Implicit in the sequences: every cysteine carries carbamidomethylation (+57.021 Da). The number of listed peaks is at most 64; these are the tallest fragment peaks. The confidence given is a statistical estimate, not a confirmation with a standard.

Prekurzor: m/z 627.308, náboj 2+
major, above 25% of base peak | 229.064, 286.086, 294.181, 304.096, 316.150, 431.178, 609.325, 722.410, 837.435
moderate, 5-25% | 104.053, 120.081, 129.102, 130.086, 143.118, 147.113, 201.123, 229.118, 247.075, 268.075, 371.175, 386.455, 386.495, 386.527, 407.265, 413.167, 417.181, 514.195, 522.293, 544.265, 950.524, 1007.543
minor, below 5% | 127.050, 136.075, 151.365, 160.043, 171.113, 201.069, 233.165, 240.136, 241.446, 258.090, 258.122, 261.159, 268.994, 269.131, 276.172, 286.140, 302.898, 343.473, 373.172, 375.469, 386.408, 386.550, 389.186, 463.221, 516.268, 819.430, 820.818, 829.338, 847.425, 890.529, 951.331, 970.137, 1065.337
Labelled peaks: 147.113 y1 +K; 294.181 y2 +F; 407.265 y3 +L; 522.293 y4 +D; 609.325 y5 +S; 722.410 y6 +I; 837.435 y7 +D; 950.524 y8 +I; 1007.543 y9 +G; 160.043 b1 +(fo)-M; 247.075 b2 +S; 304.096 b3 +G; 417.181 b4 +I; 129.102 y1-H2O; 130.086 y1-NH3; 276.172 y2-H2O; 819.430 y7-H2O; 229.064 b2-H2O; 286.086 b3-H2O; 514.195 b5-H2O; 829.338 b8-H2O; 389.186 a4; 143.118 int(GI-CO); 171.113 int(GI); 201.123 int(IS); 229.118 int(ID); 233.165 int(LF-CO); 261.159 int(LF); 286.140 int(GID); 316.150 int(DIS); 373.172 int(SGID); 431.178 int(DISD); 463.221 int(SDLF); 104.053 immonium M; 120.081 immonium F
Peptide call: (fo)-MSGIDISDLFK - medium, 80% / MS(fo)GIDISDLFK - very low, 5%
The site of the modification is ambiguous.
Protein match: Ion-translocating oxidoreductase complex subunit A (rsxA, A0A0B7GW40)
Neutral mass: 1252.601 Da

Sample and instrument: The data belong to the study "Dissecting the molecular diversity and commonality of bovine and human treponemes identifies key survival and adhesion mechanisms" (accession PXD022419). Conditions of this sample: organism: Treponema phagedenis; material: cell pellet. Protein digestion was performed with trypsin. Run on Q Exactive.